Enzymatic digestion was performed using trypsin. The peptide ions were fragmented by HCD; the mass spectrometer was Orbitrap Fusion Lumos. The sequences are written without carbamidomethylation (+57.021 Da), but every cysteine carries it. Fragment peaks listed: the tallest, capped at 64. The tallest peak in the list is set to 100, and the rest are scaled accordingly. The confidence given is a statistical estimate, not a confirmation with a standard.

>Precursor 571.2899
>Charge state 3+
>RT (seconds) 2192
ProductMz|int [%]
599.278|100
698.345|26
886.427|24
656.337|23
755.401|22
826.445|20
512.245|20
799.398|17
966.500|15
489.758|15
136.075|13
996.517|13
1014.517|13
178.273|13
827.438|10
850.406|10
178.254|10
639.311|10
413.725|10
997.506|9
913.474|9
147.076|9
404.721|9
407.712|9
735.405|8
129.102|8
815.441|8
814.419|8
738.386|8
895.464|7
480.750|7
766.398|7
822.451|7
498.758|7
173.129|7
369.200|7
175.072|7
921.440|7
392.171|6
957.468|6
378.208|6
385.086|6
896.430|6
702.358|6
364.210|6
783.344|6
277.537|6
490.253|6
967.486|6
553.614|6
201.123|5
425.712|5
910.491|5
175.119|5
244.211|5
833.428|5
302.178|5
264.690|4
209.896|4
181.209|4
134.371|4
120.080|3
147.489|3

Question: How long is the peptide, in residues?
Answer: Peptide length = 15 residues.

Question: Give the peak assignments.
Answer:
y1	175.119
y4	512.245
y5	599.278
y6	698.345
y7	799.398
y8	886.427
y9	957.468
b5	656.337
b6	755.401
b6^2	378.208
b7	826.445
b7^2	413.725
b8	913.474
b9	1014.517
b5-17	639.311
b6-17	738.386
b6-18^2	369.200
b7-18^2	404.721
b8-18	895.464
b9-18	996.517
b9-17	997.506
b9-18^2	498.758
int SS-28	147.076
int TV-28	173.129
int SS	175.072
int TV	201.123
Y immonium	136.075

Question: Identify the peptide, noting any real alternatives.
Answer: QIREEVASTVSSSYR
Confidence in the match: 0.99

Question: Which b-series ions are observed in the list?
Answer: b5, b6, b7, b8 and b9.

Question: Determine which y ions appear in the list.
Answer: y1, y4, y5, y6, y7, y8 and y9.

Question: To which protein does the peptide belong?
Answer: Microtubule-associated protein 6 (Map6, Q7TSJ2), residues 417 to 431.